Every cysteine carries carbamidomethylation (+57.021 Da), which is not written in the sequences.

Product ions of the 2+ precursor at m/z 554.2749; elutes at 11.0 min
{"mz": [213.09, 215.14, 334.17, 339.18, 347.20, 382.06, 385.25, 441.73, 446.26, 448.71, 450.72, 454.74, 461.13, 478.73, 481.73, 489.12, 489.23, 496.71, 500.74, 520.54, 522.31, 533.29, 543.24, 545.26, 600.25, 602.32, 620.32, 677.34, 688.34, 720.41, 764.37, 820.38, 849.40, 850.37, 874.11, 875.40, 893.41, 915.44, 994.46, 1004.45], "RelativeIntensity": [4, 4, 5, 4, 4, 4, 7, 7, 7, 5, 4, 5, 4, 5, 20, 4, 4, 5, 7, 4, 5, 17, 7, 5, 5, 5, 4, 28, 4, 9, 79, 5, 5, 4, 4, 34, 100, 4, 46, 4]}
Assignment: LTESGSSLGEK
Match confidence: 99%
Modified residues: none
Elemental formula: C45H78N12O20
Share of listed intensity explained: 70%
Bonds covered: 7 of 10
Source protein: FAD synthase (FLAD1, F6R6Q1)
Observed mass: 1106.535 Da
Interpreted peaks:
- 215.14: b2
- 339.18: y7^2+
- 446.26: y4
- 489.23: y10-NH3^2+
- 533.29: y5
- 545.26: p-H2O^2+
- 602.32: y6-H2O
- 620.32: y6
- 677.34: y7
- 764.37: y8
- 875.40: y9-H2O
- 893.41: y9
- 994.46: y10

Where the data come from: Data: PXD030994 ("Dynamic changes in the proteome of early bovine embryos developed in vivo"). This one is from Bos taurus. Conditions of this sample: strain: Holstein (donor dams); material: pooled embryos; setting: developed in vivo; time: blastocyst. enzyme=trypsin. The mass spectrometer used for acquisition was timsTOF Pro.